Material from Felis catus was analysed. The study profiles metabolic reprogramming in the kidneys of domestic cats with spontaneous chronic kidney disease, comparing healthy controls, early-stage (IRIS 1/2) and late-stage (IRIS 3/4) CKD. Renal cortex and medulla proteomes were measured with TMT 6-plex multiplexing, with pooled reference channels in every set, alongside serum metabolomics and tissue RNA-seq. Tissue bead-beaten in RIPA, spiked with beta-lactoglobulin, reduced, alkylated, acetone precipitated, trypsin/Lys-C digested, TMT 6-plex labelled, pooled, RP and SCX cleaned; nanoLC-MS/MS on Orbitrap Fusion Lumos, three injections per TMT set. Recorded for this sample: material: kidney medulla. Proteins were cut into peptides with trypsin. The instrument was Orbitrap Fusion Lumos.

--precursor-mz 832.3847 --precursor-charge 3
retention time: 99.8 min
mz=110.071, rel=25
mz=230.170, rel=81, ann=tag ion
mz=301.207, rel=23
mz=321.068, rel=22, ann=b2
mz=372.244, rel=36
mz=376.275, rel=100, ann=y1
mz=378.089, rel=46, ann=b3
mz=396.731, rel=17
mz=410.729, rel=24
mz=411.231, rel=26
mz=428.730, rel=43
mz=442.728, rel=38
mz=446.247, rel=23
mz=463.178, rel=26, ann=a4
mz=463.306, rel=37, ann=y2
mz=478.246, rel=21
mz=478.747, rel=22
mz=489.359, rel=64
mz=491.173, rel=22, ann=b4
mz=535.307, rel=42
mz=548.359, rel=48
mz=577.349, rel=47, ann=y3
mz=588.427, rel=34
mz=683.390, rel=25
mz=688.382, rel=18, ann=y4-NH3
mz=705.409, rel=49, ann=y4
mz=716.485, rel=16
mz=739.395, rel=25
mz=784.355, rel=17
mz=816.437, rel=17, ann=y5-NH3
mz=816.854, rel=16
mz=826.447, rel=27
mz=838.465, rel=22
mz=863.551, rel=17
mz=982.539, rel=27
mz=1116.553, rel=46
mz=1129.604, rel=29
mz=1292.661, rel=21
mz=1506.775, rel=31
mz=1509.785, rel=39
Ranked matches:
1. C[+57.0215]C[+57.0215]GLVNGPADWGNNFQQNSK[+229.1629]: strong, 90%
Elemental formula: C102[13C]4H160N31[15N]O34S2
Theoretical neutral mass: 2494.1321 Da
Precursor mass error: +0.1 ppm
Explained intensity: 36%
Bond coverage: 7 of 19
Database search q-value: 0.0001
Precursor neutral mass: 2494.132 Da